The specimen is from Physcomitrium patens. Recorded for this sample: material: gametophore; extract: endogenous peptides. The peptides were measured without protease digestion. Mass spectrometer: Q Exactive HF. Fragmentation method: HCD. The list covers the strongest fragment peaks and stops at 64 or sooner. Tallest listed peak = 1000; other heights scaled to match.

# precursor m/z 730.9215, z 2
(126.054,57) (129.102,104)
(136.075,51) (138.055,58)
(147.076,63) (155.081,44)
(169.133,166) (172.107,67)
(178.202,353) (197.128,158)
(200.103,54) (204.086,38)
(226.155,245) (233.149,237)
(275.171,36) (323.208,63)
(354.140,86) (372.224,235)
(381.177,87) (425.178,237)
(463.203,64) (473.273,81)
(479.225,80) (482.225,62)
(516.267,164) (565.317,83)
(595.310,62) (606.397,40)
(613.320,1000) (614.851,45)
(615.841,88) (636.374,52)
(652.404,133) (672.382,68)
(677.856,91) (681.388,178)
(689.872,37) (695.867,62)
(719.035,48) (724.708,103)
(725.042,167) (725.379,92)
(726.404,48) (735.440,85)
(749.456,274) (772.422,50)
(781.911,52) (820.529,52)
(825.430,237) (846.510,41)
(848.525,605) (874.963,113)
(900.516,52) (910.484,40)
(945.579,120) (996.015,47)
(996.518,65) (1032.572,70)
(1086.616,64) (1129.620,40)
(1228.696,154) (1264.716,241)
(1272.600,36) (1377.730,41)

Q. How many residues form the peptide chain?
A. Residues: 14.

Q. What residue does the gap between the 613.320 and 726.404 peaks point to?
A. The residue mass of leucine or isoleucine (L/I) is 113.084, which matches the gap of 113.084.

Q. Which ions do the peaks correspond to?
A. 233.149 y2 +TL | 516.267 y5 +PGE | 613.320 y6 +P | 726.404 y7 +L | 1264.716 y12 | 681.388 y13++ +P | 197.128 b2 +VP | 606.397 b6 | 735.440 b7 +E | 848.525 b8 +L | 945.579 b9 +P | 1228.696 b12 +PGE | 614.851 b12++ | 595.310 y6-H2O | 672.382 y13-H2O++ | 169.133 a2 | 820.529 a8 | 155.081 int(PG) | 226.155 int(PK) | 323.208 int(PPK) | 381.177 int(PPGE) | 482.225 int(PPGET) | 636.374 int(PPKLAE) | 652.404 int(PKLAEL)

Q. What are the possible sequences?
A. VPPKLAELPPGETL
Chance of being right: 0.99
Another precursor seems to contribute: QAGNAVSNAYQSVKEAVTPKQ, charge 3, m/z 730.71; its peaks: 147.076 y1 | 200.103 b2 | 275.171 y2 | 372.224 y3 | 473.273 y4 | 772.422 y7 | 900.516 y8 | 1086.616 y10 | 1377.730 y12